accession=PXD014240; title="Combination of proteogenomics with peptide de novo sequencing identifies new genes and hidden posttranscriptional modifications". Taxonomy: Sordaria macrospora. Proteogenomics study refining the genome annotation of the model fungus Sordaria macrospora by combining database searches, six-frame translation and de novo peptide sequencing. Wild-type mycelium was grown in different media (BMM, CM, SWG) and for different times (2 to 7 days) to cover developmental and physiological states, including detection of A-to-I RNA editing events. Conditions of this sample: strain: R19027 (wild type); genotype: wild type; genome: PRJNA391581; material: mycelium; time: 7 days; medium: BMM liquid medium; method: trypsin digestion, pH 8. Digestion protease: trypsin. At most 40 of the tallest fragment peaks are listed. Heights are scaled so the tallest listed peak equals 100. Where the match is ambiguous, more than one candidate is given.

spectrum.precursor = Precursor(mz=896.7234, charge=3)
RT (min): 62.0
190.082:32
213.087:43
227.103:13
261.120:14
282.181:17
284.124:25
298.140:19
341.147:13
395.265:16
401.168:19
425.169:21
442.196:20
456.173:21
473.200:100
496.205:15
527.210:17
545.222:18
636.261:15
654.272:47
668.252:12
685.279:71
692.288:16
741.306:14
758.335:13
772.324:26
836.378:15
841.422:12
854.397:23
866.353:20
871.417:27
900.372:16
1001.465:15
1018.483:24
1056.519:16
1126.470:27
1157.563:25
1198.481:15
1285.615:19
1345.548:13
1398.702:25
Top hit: IEANQDTVFPTSDGSPEAGSPDPDAGN
Conf.: 90%
Theoretical neutral mass: 2687.1471 Da | Precursor error: +0.5 ppm | Bond coverage: 8 of 26 | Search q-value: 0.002 | Source protein: Peptidase A1 domain-containing protein (SMACR_07843, A0A8S8ZLD4) | Cleavage: one end was not made by the enzyme
Fragment matches:
190.08	y2
213.09	PD internal
227.10	PE internal
261.12	y3
284.12	PDA internal
298.14	PEA internal
341.15	PDAG internal
401.17	PTSD internal
425.17	PDPD internal
442.20	PEAGS internal
456.17	y5-NH3
473.20	y5
496.21	PDPDA internal
545.22	PTSDGS internal
654.27	b6-NH3
668.25	y7-NH3
685.28	y7
854.40	b8-NH3
871.42	b8
900.37	y10
1001.47	b9-NH3
1018.48	b9
1126.47	y12
1285.62	b12-H2O